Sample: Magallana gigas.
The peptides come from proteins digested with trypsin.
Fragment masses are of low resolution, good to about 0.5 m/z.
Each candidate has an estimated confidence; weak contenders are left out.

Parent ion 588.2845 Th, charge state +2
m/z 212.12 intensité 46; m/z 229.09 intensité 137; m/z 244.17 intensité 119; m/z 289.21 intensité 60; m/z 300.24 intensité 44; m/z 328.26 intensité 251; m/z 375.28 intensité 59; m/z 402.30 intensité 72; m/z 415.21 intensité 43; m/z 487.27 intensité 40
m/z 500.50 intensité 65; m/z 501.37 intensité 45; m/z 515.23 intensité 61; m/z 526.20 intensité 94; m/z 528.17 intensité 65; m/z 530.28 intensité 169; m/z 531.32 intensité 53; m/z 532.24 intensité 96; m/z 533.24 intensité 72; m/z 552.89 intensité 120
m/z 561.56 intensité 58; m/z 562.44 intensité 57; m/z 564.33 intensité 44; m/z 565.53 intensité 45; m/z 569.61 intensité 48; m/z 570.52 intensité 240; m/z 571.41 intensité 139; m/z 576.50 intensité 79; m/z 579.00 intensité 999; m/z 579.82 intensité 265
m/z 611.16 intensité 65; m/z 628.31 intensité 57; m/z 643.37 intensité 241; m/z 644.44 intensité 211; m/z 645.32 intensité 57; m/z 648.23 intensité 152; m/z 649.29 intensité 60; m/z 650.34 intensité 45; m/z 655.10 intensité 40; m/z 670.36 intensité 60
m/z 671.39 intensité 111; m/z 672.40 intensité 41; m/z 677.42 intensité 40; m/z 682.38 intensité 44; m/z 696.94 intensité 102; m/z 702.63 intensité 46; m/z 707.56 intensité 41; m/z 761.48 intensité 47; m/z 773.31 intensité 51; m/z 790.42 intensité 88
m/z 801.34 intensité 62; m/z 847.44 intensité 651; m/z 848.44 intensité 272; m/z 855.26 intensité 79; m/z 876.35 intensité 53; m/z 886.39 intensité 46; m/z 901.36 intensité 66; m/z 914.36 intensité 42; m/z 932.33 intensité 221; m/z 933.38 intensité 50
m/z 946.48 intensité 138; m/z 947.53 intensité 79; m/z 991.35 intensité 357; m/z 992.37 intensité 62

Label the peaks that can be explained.
y2 +PK (244.17), y3 +M (375.28), y6 +DSA (648.23), y8 +DL (876.35), y9 +D (991.35), y10++ +I (552.89), b3 +AID (300.24), b4 +D (415.21), b5 +L (528.17), b6 +D (643.37), b8 +SA (801.34), b9 +M (932.33), y5-H2O (515.23), b9-H2O (914.36), a8 (773.31), precursor-H2O++ (579.00), y6 M+1 (649.29), b9 M+1 (933.38), y9 M+1 (992.37)

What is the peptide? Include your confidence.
{"AIDDLDSAMPK": "99%"}

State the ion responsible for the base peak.
That's precursor-H2O++ at m/z 579.00, in other words the whole peptide after loss of water.

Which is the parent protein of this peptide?
Tetraspanin (A0A8W8NH91), residues 187 to 197.

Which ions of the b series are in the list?
b3, b4, b5, b6, b8 and b9.

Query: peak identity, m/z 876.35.
The peak at m/z 876.35 comes from y8, that is, the last 8 residues (DLDSAMPK), charge 1+.